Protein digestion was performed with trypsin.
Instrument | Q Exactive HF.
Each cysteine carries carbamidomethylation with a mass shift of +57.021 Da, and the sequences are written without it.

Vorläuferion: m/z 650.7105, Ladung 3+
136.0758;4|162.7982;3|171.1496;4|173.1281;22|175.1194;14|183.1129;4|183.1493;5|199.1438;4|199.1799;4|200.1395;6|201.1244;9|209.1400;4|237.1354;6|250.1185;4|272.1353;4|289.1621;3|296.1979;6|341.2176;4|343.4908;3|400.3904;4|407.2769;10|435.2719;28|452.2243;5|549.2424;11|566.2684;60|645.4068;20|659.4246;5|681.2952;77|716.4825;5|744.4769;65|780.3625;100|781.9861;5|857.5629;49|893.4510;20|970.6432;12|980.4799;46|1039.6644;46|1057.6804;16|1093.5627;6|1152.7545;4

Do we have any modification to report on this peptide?
The answer is no.

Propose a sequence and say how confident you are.
VVVHPLVLLSIVDNYNR
Estimated probability: 0.99
Other possibilities: none close

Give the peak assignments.
y1 at 175.1194; y2 at 289.1621; y3 at 452.2243; y4 at 566.2684; y5 at 681.2952; y6 at 780.3625; y7 at 893.4510; y8 at 980.4799; y9 at 1093.5627; b2 at 199.1438; b4 at 435.2719; b6 at 645.4068; b7 at 744.4769; b8 at 857.5629; b9 at 970.6432; b10 at 1057.6804; y2-NH3 at 272.1353; y4-NH3 at 549.2424; b10-H2O at 1039.6644; b11-H2O at 1152.7545; a2 at 171.1496; a4 at 407.2769; a7 at 716.4825; internal-LS-CO at 173.1281; internal-LS-H2O at 183.1129; internal-LS at 201.1244; internal-VH-CO at 209.1400; internal-VH at 237.1354; immonium Y at 136.0758

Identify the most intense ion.
The m/z 780.3625 peak is y6, meaning the last 6 residues (VDNYNR), charge 1+.

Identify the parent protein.
26S proteasome non-ATPase regulatory subunit 7 (KK1_020062, A0A151U950), residues 17 to 33 (other genes whose proteins hold it: 1).